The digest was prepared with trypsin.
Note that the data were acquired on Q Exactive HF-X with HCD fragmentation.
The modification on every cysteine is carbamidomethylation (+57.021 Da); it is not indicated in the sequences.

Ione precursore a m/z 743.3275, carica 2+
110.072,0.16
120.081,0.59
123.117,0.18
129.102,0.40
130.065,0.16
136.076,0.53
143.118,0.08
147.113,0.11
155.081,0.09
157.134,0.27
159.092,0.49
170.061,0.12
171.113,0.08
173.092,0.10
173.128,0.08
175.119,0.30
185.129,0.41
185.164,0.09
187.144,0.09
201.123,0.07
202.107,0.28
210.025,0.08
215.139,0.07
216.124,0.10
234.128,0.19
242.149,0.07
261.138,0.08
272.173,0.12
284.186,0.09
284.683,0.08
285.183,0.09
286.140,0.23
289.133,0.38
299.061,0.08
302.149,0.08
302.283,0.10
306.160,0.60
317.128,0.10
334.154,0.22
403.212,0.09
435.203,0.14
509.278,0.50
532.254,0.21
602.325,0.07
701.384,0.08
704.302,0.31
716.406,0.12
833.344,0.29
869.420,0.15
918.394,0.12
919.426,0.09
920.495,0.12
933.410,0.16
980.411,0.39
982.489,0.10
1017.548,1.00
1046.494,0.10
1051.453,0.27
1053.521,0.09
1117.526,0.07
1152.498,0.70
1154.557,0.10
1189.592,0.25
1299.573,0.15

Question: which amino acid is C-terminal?
It is arginine (R).

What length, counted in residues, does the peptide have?
It has 12 residues.

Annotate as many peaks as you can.
- 175.119: y1 +R
- 272.173: y2 +P
- 403.212: y3 +M
- 532.254: y4 +E
- 704.302: y6 +GD
- 833.344: y7 +E
- 980.411: y8 +F
- 1051.453: y9 +A
- 1152.498: y10 +T
- 1299.573: y11 +F
- 334.154: b2 +WF
- 435.203: b3 +T
- 306.160: a2
- 120.081: imm(F)
- 159.092: imm(W)

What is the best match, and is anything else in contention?
WFTAFEGDEMPR (0.99)

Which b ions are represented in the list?
b2 and b3.

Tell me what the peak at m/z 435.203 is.
The peak at m/z 435.203 is the ion b3, which here means the first 3 residues (WFT), charge 1+.

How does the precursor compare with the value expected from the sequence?
A theoretical m/z of 743.3270 puts the error at +0.7 ppm.